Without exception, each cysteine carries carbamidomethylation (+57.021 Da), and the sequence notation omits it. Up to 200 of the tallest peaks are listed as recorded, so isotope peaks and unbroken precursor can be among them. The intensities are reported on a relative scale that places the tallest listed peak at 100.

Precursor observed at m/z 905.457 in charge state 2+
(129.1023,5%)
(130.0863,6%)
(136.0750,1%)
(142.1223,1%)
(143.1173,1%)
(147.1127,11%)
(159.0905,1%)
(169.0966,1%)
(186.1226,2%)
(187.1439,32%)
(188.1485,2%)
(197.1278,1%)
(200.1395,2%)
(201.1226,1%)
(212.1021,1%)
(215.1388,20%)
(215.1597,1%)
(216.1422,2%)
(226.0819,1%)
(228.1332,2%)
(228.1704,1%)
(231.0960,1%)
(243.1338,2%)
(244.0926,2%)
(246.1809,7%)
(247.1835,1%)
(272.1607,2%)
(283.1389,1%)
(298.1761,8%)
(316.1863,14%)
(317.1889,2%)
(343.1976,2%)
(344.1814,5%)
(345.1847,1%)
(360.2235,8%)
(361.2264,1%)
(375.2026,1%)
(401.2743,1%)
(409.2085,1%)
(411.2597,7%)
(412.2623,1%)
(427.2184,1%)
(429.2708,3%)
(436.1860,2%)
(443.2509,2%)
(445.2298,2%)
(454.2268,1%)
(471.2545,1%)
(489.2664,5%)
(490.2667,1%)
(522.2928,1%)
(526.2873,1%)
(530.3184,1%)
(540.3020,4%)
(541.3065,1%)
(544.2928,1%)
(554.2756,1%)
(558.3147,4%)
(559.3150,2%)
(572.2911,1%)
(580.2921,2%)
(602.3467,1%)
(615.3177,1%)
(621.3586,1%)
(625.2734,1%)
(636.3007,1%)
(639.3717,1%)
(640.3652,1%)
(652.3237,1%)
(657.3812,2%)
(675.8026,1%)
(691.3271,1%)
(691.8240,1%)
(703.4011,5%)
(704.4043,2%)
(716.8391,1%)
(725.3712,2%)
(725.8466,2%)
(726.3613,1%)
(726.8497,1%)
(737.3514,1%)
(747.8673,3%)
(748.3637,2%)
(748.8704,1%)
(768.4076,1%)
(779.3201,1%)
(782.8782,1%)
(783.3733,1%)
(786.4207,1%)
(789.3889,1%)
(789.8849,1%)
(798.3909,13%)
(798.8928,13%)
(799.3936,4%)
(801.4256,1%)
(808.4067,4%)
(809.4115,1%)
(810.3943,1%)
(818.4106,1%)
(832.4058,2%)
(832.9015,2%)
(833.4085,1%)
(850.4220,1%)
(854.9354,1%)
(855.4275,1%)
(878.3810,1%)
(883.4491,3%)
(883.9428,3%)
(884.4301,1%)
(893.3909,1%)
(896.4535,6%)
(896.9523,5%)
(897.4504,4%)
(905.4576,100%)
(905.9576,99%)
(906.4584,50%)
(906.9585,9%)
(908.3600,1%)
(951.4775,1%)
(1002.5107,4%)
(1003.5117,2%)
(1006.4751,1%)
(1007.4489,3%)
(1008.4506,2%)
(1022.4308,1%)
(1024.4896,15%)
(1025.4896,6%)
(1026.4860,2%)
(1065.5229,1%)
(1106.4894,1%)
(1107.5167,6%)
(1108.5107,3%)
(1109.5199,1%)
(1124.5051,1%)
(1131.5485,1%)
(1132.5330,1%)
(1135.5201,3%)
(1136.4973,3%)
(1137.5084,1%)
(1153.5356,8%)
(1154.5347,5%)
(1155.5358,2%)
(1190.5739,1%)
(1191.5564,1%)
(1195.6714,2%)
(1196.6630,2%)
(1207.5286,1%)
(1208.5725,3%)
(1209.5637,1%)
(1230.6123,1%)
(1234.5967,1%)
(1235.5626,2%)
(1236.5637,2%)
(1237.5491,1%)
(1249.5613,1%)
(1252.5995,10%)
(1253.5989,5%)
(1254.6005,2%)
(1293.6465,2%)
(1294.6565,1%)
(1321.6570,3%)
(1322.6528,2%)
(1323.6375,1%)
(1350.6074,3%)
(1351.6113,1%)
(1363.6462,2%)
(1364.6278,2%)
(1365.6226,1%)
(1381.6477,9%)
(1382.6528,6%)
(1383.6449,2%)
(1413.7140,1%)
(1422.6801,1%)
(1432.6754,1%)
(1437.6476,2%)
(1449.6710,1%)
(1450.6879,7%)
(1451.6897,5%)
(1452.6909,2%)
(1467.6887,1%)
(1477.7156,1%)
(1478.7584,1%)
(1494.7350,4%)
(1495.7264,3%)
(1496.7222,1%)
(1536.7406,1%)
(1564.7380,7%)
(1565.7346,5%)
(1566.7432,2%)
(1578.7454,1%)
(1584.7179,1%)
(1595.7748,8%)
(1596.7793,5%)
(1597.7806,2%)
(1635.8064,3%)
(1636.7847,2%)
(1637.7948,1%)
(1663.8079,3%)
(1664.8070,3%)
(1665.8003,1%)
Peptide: [Acetyl]-RVLFVKGY[Phospho]AGT[Phospho]GLVK
P(correct): 80%
Other possibilities: none in contention
Ion assignments:
- y1, 147.1127
- y2, 246.1809
- y7, 725.3712
- y10, 1153.5356
- y11, 1252.5995
- b2, 298.1761
- b3, 411.2597
- b13, 1564.7380
- b13++, 782.8782
- b14, 1663.8079
- b14++, 832.4058
- y1-H2O, 129.1023
- y1-NH3, 130.0863
- y2-H2O, 228.1704
- y5-NH3, 580.2921
- y6-H2O, 636.3007
- y10-H2O, 1135.5201
- y10-NH3, 1136.4973
- y11-H2O, 1234.5967
- y11-NH3, 1235.5626
- y12-H2O, 1381.6477
- y12-H2O++, 691.3271
- y13-H2O, 1494.7350
- y13-H2O++, 747.8673
- b5-NH3, 640.3652
- a13, 1536.7406
- a14, 1635.8064
- parent-H2O++, 896.4535
- parent++, 905.4576
- int. VLF, 360.2235
- Imm-Y, 136.0750
- y2 iso1, 247.1835
- int. VLF iso1, 361.2264
- b3 iso1, 412.2623
- y12-H2O++ iso1, 691.8240
- y13-H2O++ iso1, 748.3637
- y13-H2O++ iso2, 748.8704
- b13++ iso1, 783.3733
- b14++ iso1, 832.9015
- b14++ iso2, 833.4085
- parent-H2O++ iso1, 896.9523
- parent-H2O++ iso2, 897.4504
- parent++ iso1, 905.9576
- parent++ iso2, 906.4584
- parent++ iso3, 906.9585
- y10-NH3 iso1, 1137.5084
- y10 iso1, 1154.5347
- y10 iso2, 1155.5358
- y11-NH3 iso1, 1236.5637
- y11-NH3 iso2, 1237.5491
- y11 iso1, 1253.5989
- y11 iso2, 1254.6005
- y12-H2O iso1, 1382.6528
- y12-H2O iso2, 1383.6449
- y13-H2O iso1, 1495.7264
- y13-H2O iso2, 1496.7222
- b13 iso1, 1565.7346
- b13 iso2, 1566.7432
- a14 iso1, 1636.7847
- a14 iso2, 1637.7948
- b14 iso1, 1664.8070
- b14 iso2, 1665.8003

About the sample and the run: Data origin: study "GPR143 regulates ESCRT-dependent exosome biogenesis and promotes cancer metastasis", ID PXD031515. The sample under study is from Homo sapiens. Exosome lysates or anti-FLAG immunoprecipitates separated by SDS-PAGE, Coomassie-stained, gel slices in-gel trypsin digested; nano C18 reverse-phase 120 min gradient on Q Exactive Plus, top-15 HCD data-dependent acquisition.